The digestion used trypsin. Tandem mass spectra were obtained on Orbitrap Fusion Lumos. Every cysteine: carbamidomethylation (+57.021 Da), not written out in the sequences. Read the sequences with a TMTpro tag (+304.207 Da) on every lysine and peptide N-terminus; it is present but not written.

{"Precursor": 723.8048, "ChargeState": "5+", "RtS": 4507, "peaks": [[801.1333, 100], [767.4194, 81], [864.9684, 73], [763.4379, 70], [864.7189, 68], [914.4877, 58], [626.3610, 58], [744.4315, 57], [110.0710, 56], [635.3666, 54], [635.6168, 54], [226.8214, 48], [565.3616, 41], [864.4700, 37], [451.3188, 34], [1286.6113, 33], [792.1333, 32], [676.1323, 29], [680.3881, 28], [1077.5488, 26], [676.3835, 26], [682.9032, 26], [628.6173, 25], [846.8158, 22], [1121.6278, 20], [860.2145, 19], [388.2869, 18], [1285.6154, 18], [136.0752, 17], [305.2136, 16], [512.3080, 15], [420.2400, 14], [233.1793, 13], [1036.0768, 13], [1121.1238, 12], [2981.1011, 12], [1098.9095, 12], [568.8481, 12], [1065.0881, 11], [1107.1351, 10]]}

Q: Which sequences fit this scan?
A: DGNKLDLYGKVDGLHYFSDNK (confident, 99%)

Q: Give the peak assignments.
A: 110.07 H immonium | 136.08 Y immonium | 305.21 intact tag | 420.24 b1 | 451.32 y1 | 512.31 b4^2 | 565.36 y2 | 568.85 b5^2 | 626.36 b6^2 | 680.39 y3 | 682.90 b7^2 | 744.43 b12^3 | 763.44 b13^3 | 767.42 y4 | 801.13 b14^3 | 846.82 b15^3 | 914.49 y5 | 1077.55 y6 | 1107.14 b12-H2O^2

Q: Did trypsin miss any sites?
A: The enzyme failed to cut after K4 and K10, giving a count of 2.

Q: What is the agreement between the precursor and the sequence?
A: Since the calculated m/z is 723.8050, the error works out to -0.3 ppm.

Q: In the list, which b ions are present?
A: b1, b4, b5, b6, b7, b12, b13, b14 and b15.